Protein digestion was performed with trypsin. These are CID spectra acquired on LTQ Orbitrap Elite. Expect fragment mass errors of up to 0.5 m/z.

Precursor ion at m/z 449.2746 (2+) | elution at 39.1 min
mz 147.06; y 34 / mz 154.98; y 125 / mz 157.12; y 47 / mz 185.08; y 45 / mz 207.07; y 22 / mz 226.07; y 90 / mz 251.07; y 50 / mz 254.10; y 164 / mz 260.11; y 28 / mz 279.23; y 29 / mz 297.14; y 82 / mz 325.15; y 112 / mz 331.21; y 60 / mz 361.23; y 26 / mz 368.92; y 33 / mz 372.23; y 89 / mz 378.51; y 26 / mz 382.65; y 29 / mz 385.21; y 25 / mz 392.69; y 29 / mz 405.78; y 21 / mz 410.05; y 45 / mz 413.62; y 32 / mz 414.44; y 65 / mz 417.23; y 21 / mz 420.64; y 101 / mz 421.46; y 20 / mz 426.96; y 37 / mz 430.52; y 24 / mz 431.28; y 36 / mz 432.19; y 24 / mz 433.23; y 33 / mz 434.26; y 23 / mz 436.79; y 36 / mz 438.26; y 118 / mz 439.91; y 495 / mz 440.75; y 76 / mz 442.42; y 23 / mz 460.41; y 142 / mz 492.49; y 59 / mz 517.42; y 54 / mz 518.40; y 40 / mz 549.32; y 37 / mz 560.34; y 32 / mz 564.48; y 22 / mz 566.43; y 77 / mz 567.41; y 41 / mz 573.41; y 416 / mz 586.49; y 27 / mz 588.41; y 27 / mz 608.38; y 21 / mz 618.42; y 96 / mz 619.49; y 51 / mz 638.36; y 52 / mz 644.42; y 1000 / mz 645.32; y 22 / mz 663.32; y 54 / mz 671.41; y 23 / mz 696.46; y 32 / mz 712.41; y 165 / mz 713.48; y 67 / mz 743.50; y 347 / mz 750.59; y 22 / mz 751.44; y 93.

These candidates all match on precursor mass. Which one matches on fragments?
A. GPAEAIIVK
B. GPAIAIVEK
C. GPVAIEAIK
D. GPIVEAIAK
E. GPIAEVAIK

(C)

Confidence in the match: 0.99
Peaks accounted for: [(147.06, "y1"), (260.11, "y2"), (331.21, "y3"), (460.41, "y4"), (573.41, "y5"), (644.42, "y6"), (743.50, "y7"), (372.23, "y7 2+"), (420.64, "y8 2+"), (154.98, "b2"), (254.10, "b3"), (325.15, "b4"), (438.26, "b5"), (638.36, "b7"), (751.44, "b8"), (549.32, "b6-H2O"), (226.07, "a3"), (439.91, "parent-H2O 2+"), (645.32, "y6 isotope")]